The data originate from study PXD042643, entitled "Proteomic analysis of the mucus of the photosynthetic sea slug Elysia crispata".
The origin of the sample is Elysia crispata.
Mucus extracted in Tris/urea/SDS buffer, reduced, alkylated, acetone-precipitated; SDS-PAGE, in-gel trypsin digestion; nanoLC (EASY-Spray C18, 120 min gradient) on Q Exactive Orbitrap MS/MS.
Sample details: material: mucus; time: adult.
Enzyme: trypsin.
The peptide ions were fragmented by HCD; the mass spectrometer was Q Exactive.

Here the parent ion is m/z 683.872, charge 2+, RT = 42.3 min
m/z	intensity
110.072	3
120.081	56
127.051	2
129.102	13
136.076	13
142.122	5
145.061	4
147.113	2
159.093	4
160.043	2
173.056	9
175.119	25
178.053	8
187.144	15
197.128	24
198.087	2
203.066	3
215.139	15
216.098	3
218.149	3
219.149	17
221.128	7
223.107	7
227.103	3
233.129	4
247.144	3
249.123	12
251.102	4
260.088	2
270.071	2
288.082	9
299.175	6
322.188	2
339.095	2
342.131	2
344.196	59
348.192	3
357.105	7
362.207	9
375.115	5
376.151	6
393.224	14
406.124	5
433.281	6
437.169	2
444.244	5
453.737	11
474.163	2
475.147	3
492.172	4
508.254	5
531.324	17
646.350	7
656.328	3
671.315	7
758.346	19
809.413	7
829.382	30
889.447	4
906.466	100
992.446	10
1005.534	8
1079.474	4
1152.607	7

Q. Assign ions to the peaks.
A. imm F 120.081, imm Y 136.076, y1 175.119, a2 187.144, b2-H2O 197.128, b2 215.139, int FV-CO 219.149, int TF-CO 221.128, int FV 247.144, int TF 249.123, b3-H2O 344.196, int TFV 348.192, b3 362.207, int PYD 376.151, y7++ 453.737, y4 531.324, y5 646.350, y6 809.413, y7-NH3 889.447, y7 906.466, y8 1005.534, y9 1152.607

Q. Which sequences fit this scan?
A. ITFVPYDIKDR
Probability: 0.99
Other possibilities: none